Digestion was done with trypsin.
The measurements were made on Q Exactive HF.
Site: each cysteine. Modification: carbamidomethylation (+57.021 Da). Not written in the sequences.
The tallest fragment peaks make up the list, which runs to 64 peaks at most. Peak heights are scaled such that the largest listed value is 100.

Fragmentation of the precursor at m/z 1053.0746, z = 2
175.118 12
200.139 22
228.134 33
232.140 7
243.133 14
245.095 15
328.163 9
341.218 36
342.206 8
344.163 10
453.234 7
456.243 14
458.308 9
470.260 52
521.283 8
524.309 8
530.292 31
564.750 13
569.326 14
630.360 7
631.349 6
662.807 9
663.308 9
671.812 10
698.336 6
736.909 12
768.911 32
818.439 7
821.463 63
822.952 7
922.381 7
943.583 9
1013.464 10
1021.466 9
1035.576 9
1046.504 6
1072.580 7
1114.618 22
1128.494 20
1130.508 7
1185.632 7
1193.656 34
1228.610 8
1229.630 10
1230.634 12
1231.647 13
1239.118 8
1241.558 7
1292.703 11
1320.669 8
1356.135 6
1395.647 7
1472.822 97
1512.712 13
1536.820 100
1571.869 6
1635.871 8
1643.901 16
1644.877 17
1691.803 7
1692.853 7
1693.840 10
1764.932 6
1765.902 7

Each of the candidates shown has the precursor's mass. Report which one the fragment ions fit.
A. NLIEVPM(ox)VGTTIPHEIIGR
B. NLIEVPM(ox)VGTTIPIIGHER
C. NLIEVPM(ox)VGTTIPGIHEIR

The peptide is NLIEVPM(ox)VGTTIPHEIIGR (A).

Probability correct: 0.99
Fragment annotation: 175.12: y1, 232.14: y2, 458.31: y4, 821.46: y7, 1035.58: y9, 1193.66: y11, 1536.82: y14, 768.91: y14 2+, 1635.87: y15, 818.44: y15 2+, 1764.93: y16, 228.13: b2, 341.22: b3, 470.26: b4, 569.33: b5, 1472.82: y14-CH4SO, 736.91: y14-CH4SO 2+, 453.23: b4-NH3, 200.14: a2, 243.13: internal IE, 245.10: internal PM(ox), 344.16: internal VPM(ox)